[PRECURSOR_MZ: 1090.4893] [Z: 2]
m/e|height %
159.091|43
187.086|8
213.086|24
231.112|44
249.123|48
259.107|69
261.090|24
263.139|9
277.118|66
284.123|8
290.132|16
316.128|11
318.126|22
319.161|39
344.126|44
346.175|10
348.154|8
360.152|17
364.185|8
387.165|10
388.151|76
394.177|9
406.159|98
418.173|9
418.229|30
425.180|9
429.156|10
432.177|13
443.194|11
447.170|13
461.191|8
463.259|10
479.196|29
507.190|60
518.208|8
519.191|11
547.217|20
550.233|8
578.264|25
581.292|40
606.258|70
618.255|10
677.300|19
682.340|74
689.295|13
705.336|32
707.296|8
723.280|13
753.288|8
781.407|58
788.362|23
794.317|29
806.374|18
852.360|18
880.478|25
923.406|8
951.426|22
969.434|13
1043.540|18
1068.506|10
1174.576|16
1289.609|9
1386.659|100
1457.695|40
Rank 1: EFEMWAPDMYVVTYVGDK (very strong, 99%)
Mods: none
Chemical formula: C101H142N20O30S2
Cleavages seen: 13 of 17
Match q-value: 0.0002
Protein's organism: Homo sapiens
Observed mass: 2178.964 Da
Fragment annotation:
319.161 y_3
418.229 y_4
581.292 y_5
682.340 y_6
781.407 y_7
880.478 y_8
1043.540 y_9
1174.576 y_10
1289.609 y_11
1386.659 y_12
1457.695 y_13
277.118 b_2
406.159 b_3
723.280 b_5
794.317 b_6
259.107 b_2-H2O
388.151 b_3-H2O
519.191 b_4-H2O
249.123 a_2
213.086 internal-PD
261.090 internal-EM
263.139 internal-YV
284.123 internal-APD
290.132 internal-MW-CO
318.126 internal-MW
344.126 internal-PDM
346.175 internal-VTY-H2O
364.185 internal-VTY
394.177 internal-MYV
429.156 internal-EMW-H2O
447.170 internal-EMW
507.190 internal-PDMY
518.208 internal-EMWA
606.258 internal-PDMYV
159.091 imm. W

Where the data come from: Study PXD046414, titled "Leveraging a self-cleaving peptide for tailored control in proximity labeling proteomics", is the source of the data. Species of origin: Homo sapiens. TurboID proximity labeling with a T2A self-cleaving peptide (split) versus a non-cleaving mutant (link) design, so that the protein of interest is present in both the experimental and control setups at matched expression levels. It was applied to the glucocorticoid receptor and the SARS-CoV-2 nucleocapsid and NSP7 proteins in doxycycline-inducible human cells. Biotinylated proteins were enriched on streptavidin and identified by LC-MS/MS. Experimental condition: material: cells; extract: streptavidin pull-down of biotinylated proteins. The digestion used trypsin. Acquisition instrument: Q Exactive HF. Peaks come from MaxQuant's processed lists, in which most multiply charged fragments are given as 1+.